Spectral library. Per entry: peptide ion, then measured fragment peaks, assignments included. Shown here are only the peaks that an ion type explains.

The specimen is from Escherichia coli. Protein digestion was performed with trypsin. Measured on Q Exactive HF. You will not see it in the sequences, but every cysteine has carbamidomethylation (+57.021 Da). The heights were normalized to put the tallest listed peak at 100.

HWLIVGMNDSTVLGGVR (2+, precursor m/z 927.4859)
159.092 13 imm W
175.118 22 y1+
296.150 52 a2+
324.146 100 b2+
419.219 23 b3-H2O+
437.229 37 b3+
550.312 36 b4+
649.386 30 b5+
788.461 11 y8+
918.479 11 precursor-H2O++
918.980 17 precursor-NH3++
1017.530 10 y10+
1148.569 11 y11+
1205.591 64 y12+
1304.661 55 y13+
1417.753 35 y14+
1530.836 62 y15+
Estimated confidence: 0.99

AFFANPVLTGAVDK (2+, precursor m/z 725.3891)
120.081 100 imm F
171.111 10 int. AV
191.117 41 a2+
212.102 5 int. NP
219.113 62 b2+
262.139 7 y2+
295.143 4 int. FF
333.155 18 int. FAN
361.209 4 y3+
366.180 41 b3+
437.220 11 b4+
450.263 10 y9++
489.268 11 y5+
534.231 5 b5-NH3+
539.321 4 int. PVLTGA
551.261 6 b5+
590.316 16 y6+
703.397 16 y7+
802.468 5 y8+
899.518 82 y9+
1013.561 24 y10+
1084.598 17 y11+
1231.667 9 y12+
Estimated confidence: 0.99

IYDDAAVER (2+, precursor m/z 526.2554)
86.098 100 imm L/I
88.040 2 imm D
136.078 44 imm Y
175.121 12 y1+
249.162 54 a2+
277.152 10 b2+
302.098 2 int. DDA
304.161 3 y2+
392.189 2 b3+
403.228 3 y3+
469.723 2 y8++
474.268 6 y4+
545.304 13 y5+
660.329 12 y6+
775.356 45 y7+
938.421 18 y8+
Estimated confidence: 0.99

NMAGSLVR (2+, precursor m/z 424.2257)
72.081 5 imm V
86.097 14 imm L/I
104.053 31 imm M
218.095 92 a2+
229.063 18 b2-NH3+
246.090 49 b2+
257.160 5 y2-NH3+
274.186 6 y2+
299.116 2 b3-H2O+
300.101 7 b3-NH3+
317.127 15 b3+
329.183 3 int. AGSL
387.268 7 y3+
415.219 2 precursor-H2O++
474.302 7 y4+
531.323 64 y5+
584.348 2 y6-H2O+
602.360 100 y6+
733.400 3 y7+
Estimated confidence: 0.99